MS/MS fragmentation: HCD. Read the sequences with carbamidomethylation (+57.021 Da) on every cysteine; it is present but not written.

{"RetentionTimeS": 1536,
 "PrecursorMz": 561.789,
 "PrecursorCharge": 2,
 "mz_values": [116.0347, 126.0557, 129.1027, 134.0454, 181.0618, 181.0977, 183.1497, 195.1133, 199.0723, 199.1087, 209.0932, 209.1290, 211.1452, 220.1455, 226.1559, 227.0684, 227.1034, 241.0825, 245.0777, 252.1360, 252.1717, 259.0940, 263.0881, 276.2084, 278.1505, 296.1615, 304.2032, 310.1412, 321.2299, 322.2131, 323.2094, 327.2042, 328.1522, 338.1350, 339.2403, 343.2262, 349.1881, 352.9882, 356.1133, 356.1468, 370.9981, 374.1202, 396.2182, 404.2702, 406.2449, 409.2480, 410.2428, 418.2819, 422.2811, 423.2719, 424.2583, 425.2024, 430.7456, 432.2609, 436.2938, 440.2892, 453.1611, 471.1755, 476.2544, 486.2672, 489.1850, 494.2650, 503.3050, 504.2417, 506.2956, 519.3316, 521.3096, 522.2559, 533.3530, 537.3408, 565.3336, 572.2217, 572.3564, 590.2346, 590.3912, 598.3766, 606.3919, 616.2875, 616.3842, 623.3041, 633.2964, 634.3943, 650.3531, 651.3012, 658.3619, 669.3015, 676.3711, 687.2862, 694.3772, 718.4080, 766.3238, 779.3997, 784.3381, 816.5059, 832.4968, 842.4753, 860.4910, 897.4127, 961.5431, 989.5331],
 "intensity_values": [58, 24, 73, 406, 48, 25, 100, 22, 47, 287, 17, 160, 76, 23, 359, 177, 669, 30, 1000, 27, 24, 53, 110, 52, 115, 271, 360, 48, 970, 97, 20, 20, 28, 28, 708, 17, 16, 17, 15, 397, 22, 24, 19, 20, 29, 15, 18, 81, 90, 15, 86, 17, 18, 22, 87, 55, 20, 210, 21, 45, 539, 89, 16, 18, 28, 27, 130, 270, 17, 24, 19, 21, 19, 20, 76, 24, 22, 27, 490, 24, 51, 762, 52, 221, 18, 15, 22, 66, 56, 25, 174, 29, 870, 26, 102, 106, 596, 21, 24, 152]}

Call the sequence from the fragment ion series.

The uncharged mass of the precursor at m/z 561.789 (2+) is 1121.563 Da.

y series, C-terminal residue first, counted from water plus a proton (19.018):
y1 134.0454: +115.0276 = D
y2 263.0881: +129.0427 = E
y4 489.1850: +226.0969 = a gap that fits E + P (order open)
y5 590.2346: +101.0496 = T
y6 687.2862: +97.0516 = P
y7 784.3381: +97.0519 = P
What remains between the final y ion and the whole peptide (MH+)? 338.23 = unidentified residues

b series, read from the N-terminus, beginning at a proton (1.007):
b2 226.1559: +225.1486 = a gap that fits K + P (order open)
b3 339.2403: +113.0844 = L/I
b4 436.2938: +97.0535 = P
b6 634.3943: +198.1005 = a gap that fits P + T (order open)
b8 860.4910: +226.0967 = a gap that fits E + P (order open)
b9 989.5331: +129.0421 = E
How far from the last b ion to MH+ minus water? 115.03 = D

What the steps support is [gap 225.1486]LPPT[gap 226.0967]ED; they leave the rest open. L stands for leucine or isoleucine, which have the same mass.

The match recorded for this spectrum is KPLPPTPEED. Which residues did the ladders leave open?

225.1486: KP, 225.148 by calculation
226.0967: PE, 226.095 by calculation
The whole peptide comes to 1121.560 Da, against 1121.563 measured.

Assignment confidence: secure
Matched peaks:
116.03,y1-H2O+
134.05,y1+
181.10,int PT-H2O
183.15,int PL-CO
195.11,int PP
199.11,int PT
209.09,int PE-H2O
209.13,b2-NH3+
211.15,int PL
226.16,b2+
227.10,int PE
241.08,int EE-H2O
245.08,y2-H2O+
259.09,int EE
263.09,y2+
278.15,int PPT-H2O
296.16,int PPT
310.14,int TPE-H2O
321.23,b3-H2O+
322.21,b3-NH3+
328.15,int TPE
338.14,int PEE-H2O
339.24,b3+
356.15,int PEE
374.12,y3-H2O+
409.25,int LPPT
418.28,b4-H2O+
425.20,int PTPE
430.75,b8++
436.29,b4+
471.18,y4-H2O+
486.27,b9-H2O++
489.19,y4+
506.30,int PLPPT
522.26,int PPTPE
572.22,y5-H2O+
590.23,y5+
616.38,b6-H2O+
634.39,b6+
651.30,int PPTPEE
687.29,y6+
766.32,y7-H2O+
784.34,y7+
832.50,a8+
842.48,b8-H2O+
860.49,b8+
961.54,a9+
989.53,b9+